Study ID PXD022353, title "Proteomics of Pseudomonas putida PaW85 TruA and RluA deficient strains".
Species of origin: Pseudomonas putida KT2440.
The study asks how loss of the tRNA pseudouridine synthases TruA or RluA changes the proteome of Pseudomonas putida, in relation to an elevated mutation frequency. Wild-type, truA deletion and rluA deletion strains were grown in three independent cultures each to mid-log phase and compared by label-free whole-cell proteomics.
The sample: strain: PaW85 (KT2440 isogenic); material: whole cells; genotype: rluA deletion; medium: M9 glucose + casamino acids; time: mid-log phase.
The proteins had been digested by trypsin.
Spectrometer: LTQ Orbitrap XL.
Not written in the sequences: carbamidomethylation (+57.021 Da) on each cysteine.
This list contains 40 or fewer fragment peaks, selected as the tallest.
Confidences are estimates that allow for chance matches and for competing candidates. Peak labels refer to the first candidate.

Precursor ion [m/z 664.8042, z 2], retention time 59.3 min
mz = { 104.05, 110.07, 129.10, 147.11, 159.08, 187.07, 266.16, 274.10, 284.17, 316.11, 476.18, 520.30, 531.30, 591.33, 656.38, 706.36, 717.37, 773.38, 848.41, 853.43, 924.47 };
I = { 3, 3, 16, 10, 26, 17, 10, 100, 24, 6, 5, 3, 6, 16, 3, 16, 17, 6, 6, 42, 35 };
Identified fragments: 147.11 [y1 +K], 284.17 [y2 +H], 520.30 [y4 +HV], 591.33 [y5 +A], 706.36 [y6 +D], 853.43 [y7 +F], 924.47 [y8 +A], 159.08 [b2 +TG], 274.10 [b3 +D], 476.18 [b5 +MA], 129.10 [y1-H2O], 266.16 [y2-H2O], 104.05 [imm. M], 110.07 [imm. H]
Best candidate: TGDMAFDAHVHK [near certain, 99%]
Molecular formula: C57H85N17O18S
Matched intensity: 83%
Backbone bonds with an ion: 9 of 11
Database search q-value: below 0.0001
Protein: Putative NAD(P)H nitroreductase (PP_4506, Q88EF9)
Residues: 134-145
Protein's organism: Pseudomonas putida
Probable second peptide in the scan: GEEYMGEPMRK [z=2] - 187.07 [b2], 316.11 [b3], 531.30 [y4], 717.37 [y6], 848.41 [y7]